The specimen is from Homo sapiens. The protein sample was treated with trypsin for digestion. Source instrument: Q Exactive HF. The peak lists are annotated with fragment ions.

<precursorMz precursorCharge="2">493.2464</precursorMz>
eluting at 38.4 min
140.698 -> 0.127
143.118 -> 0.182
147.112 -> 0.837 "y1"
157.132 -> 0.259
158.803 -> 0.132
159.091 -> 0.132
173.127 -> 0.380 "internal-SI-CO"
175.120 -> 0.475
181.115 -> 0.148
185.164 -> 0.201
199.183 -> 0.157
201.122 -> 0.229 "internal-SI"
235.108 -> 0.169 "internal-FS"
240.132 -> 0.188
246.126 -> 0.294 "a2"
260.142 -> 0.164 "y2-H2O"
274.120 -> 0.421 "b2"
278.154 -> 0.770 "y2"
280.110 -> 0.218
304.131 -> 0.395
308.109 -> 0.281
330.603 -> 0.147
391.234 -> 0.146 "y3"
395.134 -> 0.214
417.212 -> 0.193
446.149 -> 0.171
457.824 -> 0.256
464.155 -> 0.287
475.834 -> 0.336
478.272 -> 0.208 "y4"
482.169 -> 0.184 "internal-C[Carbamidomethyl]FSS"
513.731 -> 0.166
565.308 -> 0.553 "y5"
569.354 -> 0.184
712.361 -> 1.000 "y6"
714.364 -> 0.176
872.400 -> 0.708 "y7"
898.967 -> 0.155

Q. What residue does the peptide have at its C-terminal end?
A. K = lysine.

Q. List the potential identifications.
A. IC[Carbamidomethyl]FSSIMK (confident, 99%)

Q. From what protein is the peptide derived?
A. Actin-related protein T3 (ACTRT3, Q9BYD9), residues 274 to 281.

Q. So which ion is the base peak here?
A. The peak at m/z 712.361 is y6: the last 6 residues (FSSIMK), charge 1+.